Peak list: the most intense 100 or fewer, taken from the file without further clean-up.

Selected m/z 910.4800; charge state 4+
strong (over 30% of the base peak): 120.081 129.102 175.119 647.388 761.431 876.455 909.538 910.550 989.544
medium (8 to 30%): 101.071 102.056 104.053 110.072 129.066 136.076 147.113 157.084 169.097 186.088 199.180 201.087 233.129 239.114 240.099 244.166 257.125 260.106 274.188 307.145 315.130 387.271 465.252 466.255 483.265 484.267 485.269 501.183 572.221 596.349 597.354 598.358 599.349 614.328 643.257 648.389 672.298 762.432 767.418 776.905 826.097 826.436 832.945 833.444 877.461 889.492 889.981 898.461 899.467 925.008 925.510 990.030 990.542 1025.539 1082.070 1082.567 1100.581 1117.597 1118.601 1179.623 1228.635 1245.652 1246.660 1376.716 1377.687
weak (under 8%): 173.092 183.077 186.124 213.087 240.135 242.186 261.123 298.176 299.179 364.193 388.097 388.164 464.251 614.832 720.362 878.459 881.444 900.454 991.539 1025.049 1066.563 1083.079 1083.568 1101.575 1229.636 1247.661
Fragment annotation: 101.071 [imm Q], 102.056 [imm E], 104.053 [imm M], 136.076 [imm Y], 169.097 [int(PA)], 173.092 [int(EA-28)], 175.119 [y1], 183.077 [int(EA-18)], 186.088 [int(AN)], 199.180 [a2], 201.087 [int(EA)], 213.087 [int(DP)], 233.129 [int(PY-28)], 242.186 [int(LK)], 257.125 [int(QQ)], 260.106 [int(MQ)], 261.123 [int(PY)], 274.188 [y2], 315.130 [int(NEA)], 387.271 [y3], 388.164 [int(MQQ)], 485.269 [int(LKNE)], 598.358 [b5], 614.328 [y10-18^2], 614.832 [y10-18^2 iso1], 647.388 [y5], 648.389 [y5 iso1], 761.431 [y6], 762.432 [y6 iso1], 832.945 [b15^2], 833.444 [b15^2 iso1], 876.455 [y7], 877.461 [y7 iso1], 878.459 [y7 iso2], 881.444 [b8-17], 889.492 [b16^2], 898.461 [b8], 899.467 [b8 iso1], 925.008 [b17^2], 925.510 [b17^2 iso1], 989.544 [y8], 990.542 [y8 iso1], 991.539 [y8 iso2], 1025.049 [b19^2], 1066.563 [b10], 1082.070 [b20^2], 1082.567 [b20^2 iso1], 1100.581 [y9-17], 1101.575 [y9-17 iso1], 1117.597 [y9], 1118.601 [y9 iso1], 1179.623 [b11], 1228.635 [y10-17], 1229.636 [y10-17 iso1], 1245.652 [y10], 1246.660 [y10 iso1], 1247.661 [y10 iso2], 1376.716 [y11]
What it could be: {"ILKNEANDPALKDELLAEANVMQQLDNPYIVR as its M+1 isotope": "probable, 90%"}
Mods: none
Chemical formula: C159H261N43O52S
Calculated mass: 3636.8821 Da
Explained intensity: 62%
Protein match: Tyrosine-protein kinase SYK (SYK, P43405)
Species: Homo sapiens
Measured neutral mass: 3637.891 Da (M+1 peak)

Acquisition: The sample originates from Homo sapiens. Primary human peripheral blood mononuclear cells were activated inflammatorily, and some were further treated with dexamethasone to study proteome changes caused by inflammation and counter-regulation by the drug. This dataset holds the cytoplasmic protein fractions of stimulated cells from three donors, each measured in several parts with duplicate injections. The sample: material: peripheral blood mononuclear cells; treatment: inflammatory stimulation; extract: cytoplasmic protein fraction; method: Q Exactive, shotgun LC-MS/MS. The proteins had been digested by trypsin. Fragmentation by HCD.